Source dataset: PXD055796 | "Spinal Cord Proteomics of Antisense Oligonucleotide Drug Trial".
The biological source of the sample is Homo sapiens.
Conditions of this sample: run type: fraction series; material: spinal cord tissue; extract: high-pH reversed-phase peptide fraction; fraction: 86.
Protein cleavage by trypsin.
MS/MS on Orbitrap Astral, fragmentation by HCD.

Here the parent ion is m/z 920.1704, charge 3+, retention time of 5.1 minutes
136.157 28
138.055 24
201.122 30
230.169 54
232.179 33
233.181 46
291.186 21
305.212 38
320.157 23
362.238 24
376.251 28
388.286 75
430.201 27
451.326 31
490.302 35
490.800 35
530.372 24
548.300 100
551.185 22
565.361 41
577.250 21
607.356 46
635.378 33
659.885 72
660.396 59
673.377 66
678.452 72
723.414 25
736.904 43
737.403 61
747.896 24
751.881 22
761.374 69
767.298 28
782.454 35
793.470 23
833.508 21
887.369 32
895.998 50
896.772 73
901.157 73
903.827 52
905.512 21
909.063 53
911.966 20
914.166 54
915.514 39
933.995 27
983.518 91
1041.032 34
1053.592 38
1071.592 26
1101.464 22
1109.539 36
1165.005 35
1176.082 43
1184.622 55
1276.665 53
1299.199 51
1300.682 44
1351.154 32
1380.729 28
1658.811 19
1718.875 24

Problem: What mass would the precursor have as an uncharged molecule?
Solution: Taking the proton mass 1.00728 off the m/z and then multiplying by 3 gives 2757.489 Da.

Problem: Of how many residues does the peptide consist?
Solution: It contains 16 residues.

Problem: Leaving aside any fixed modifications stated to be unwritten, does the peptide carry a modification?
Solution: Yes, it bears a TMTpro tag on the N-terminus, a TMTpro tag on K4 and a TMTpro tag on K16.

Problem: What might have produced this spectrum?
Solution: (tmtpro)-AGDK(tmtpro)PHMQTYEVDLNK(tmtpro), 99%

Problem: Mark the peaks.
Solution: y1 (451.33), y2 (565.36), y3 (678.45), y4 (793.47), b1 (376.25), b3 (548.30), b4 2+ (490.80), b7 2+ (673.38), b8 2+ (737.40), b11 2+ (934.00), b12 2+ (983.52), b13 2+ (1041.03), p-H2O 3+ (914.17), whole tag (305.21)